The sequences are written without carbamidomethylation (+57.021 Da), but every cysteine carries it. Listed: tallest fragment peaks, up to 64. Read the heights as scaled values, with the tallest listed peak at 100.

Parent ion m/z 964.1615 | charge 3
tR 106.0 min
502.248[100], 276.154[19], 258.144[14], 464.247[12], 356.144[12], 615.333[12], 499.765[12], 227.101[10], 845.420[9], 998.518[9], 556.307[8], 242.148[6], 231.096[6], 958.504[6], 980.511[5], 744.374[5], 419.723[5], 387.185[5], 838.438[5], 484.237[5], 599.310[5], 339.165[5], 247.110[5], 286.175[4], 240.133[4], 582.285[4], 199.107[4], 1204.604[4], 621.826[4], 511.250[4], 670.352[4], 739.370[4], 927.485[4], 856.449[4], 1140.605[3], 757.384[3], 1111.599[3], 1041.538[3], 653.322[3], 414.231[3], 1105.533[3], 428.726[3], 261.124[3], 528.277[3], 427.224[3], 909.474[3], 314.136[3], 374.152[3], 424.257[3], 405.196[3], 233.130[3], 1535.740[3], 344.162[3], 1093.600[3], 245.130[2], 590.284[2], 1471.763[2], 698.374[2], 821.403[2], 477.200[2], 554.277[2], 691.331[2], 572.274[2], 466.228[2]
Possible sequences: {"TALQNAASVAALMLTTEVM[Oxidation]ITEIPEEK": "99%"}
Theoretical neutral mass: 2889.4715 Da
Explained intensity: 79%
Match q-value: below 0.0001
Source protein: Chaperonin GroEL (groEL, A0A0K2G9S5)
Residues: 501-527
Species: Nitrospira moscoviensis
Measured neutral mass: 2889.463 Da
Residues the ladder does not order: T1-L3, M13-L14, T15-E17, E26-K27
Interpreted peaks: 276.154 = y(2) +EK, 405.196 = y(3) +E, 502.248 = y(4) +P, 615.333 = y(5) +I, 744.374 = y(6) +E, 845.420 = y(7) +T, 958.504 = y(8) +I, 1105.533 = y(9) +M[Oxidation], 1204.604 = y(10) +V, 1535.740 = y(13) +TTE, 286.175 = b(3) +TAL, 414.231 = b(4) +Q, 528.277 = b(5) +N, 599.310 = b(6) +A, 670.352 = b(7) +A, 757.384 = b(8) +S, 856.449 = b(9) +V, 927.485 = b(10) +A, 998.518 = b(11) +A, 1111.599 = b(12) +L, 258.144 = y(2)-18, 387.185 = y(3)-18, 484.237 = y(4)-18, 1041.538 = y(9)-64, 1140.605 = y(10)-64, 511.250 = b(5)-17, 582.285 = b(6)-17, 653.322 = b(7)-17, 739.370 = b(8)-18, 838.438 = b(9)-18, 909.474 = b(10)-18, 980.511 = b(11)-18, 1093.600 = b(12)-18, 199.107 = int(PE-28), 227.101 = int(PE), 231.096 = int(TE), 233.130 = int(M[Oxidation]I-28), 242.148 = int(LQ), 245.130 = int(LM), 247.110 = int(VM[Oxidation]), 261.124 = int(M[Oxidation]I), 356.144 = int(PEE), 477.200 = int(TEVM[Oxidation])

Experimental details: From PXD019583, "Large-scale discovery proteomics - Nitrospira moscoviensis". The sample material stems from Nitrospira moscoviensis. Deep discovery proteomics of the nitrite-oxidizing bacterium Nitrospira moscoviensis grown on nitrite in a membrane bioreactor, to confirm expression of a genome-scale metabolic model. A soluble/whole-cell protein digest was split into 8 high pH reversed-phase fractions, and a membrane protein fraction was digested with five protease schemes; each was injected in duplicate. Protease: trypsin. What were the spectra measured on? Q Exactive.